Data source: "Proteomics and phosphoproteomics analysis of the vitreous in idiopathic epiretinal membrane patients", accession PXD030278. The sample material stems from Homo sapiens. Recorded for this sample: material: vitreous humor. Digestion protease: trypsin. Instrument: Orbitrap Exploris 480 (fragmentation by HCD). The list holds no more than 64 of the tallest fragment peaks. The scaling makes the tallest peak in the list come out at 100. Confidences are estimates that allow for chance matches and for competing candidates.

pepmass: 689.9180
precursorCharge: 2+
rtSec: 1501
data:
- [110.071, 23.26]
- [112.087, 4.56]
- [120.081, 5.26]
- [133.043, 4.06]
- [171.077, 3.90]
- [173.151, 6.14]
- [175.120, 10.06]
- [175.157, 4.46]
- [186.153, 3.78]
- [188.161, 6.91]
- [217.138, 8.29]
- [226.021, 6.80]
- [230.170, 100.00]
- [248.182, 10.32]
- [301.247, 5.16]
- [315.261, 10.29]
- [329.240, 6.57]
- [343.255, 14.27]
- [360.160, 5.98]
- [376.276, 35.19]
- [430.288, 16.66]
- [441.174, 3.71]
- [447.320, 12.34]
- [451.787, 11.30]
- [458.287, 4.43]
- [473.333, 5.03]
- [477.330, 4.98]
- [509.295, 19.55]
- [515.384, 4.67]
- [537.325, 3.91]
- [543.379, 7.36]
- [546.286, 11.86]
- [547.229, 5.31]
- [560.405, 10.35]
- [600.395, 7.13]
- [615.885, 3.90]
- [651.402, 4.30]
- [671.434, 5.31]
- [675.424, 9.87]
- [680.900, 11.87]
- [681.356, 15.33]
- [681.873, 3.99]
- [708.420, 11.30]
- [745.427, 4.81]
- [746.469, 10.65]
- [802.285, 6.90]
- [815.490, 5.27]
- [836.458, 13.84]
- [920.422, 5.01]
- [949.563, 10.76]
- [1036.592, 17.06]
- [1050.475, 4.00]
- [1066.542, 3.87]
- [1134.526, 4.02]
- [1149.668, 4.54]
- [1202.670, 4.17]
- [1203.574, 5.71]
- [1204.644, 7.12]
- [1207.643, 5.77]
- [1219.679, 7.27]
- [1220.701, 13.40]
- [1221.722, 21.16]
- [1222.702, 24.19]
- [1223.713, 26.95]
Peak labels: 376.276 (y1), 477.330 (y2), 651.402 (y4), 708.420 (y5), 836.458 (y7), 949.563 (y8), 1036.592 (y9), 343.255 (b1), 430.288 (b2), 543.379 (b3), 600.395 (b4), 671.434 (b5), 815.490 (b7), 315.261 (a1), 515.384 (a3), 230.170 (cleaved tag)
ID: [TMT6plex]-LSLGAGSSTK[TMT6plex] (confidence 99%)
Modifications: a TMT 6/10/11-plex tag on the N-terminus and a TMT 6/10/11-plex tag on K10
Molecular formula: C54[13C]8H109N13[15N]2O19
Error: -1.4 ppm
Bonds covered: 9 of 9
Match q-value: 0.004
Source protein: Plasma serine protease inhibitor (SERPINA5, P05154)
Cleavage: one end was not made by the enzyme